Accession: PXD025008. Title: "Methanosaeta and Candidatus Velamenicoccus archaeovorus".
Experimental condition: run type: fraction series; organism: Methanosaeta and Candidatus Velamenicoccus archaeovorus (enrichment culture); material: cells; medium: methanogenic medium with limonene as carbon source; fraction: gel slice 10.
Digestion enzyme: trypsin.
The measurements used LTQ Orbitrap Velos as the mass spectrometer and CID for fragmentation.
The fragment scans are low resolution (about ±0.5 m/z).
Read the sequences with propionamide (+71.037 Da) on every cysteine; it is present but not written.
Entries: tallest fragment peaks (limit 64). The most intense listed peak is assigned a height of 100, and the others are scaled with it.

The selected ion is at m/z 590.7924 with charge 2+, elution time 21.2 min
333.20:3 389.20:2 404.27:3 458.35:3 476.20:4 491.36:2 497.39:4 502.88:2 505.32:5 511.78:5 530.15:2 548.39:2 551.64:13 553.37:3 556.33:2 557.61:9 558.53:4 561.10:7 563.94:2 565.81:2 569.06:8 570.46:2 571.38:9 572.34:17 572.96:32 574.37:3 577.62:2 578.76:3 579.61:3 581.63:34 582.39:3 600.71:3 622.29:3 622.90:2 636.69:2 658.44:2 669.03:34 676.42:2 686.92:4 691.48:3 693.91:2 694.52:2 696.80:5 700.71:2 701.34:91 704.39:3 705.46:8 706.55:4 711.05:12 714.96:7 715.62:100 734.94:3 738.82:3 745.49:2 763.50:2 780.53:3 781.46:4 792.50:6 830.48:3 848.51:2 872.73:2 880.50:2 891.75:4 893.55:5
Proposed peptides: {"SAETSISTATGR": 0.99}
Molecular formula: C46H81N15O21; Precursor error: -2.5 ppm; Matched intensity: 21%; Bonds covered: 6 of 11; Neutral mass: 1179.570 Da; Stretches of unproven order: S1-E3, I6-S7, T10-R12
Fragment ions: 333.20 [y3], 404.27 [y4], 476.20 [b5], 505.32 [y5], 571.38 [b6-18], 572.34 [b6-17], 574.37 [y6-18], 581.63 [p-18^2+], 676.42 [b7], 705.46 [y7], 706.55 [y7 iso1], 792.50 [y8], 830.48 [b9-18], 893.55 [y9]